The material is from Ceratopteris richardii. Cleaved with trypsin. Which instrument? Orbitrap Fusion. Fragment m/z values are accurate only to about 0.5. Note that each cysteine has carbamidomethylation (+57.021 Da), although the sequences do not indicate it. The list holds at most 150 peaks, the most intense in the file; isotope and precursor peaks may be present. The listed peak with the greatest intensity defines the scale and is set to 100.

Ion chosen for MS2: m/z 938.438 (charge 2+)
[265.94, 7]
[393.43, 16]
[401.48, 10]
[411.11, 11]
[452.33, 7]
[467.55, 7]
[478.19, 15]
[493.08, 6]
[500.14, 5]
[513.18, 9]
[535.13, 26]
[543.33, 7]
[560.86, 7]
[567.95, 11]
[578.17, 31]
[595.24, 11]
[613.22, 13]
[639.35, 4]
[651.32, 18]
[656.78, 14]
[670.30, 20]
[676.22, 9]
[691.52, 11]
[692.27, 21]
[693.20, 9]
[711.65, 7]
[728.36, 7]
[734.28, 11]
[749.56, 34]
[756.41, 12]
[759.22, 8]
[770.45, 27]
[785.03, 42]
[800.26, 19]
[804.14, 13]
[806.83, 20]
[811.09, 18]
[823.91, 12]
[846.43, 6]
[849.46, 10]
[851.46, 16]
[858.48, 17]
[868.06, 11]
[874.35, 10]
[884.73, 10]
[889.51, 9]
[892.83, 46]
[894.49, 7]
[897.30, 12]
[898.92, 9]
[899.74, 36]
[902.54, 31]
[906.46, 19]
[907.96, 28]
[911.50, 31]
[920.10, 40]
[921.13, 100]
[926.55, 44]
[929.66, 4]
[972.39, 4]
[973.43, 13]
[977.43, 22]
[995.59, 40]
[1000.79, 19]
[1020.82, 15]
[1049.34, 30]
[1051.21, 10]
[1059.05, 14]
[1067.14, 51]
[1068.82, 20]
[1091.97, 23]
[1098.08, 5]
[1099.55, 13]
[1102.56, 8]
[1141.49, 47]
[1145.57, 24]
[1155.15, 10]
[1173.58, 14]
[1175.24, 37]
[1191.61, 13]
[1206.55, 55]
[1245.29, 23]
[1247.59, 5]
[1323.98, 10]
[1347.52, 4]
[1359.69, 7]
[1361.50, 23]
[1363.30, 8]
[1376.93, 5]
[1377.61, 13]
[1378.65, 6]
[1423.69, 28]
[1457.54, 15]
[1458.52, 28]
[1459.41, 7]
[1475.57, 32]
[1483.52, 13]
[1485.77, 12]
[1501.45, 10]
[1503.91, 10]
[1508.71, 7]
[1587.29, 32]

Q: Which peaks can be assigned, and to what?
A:
ion	m/z
y4	500.14
y5 +L	613.22
y6 +G	670.30
y8 +DN	899.74
y10 +NQ	1141.49
y13 +TCV	1501.45
b7	849.46
b8 +Q	977.43
b10 +DN	1206.55
b13 +GLV	1475.57
b12-17	1359.69
b13-18	1457.54
p-18^2+	929.66

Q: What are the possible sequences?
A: INM[Oxidation]TCVNQDNGLVEPR
Certainty: firm

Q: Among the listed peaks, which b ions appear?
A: b7, b8, b10 and b13.

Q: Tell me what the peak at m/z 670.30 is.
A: m/z 670.30 = y6; the last 6 residues (GLVEPR), charge 1+.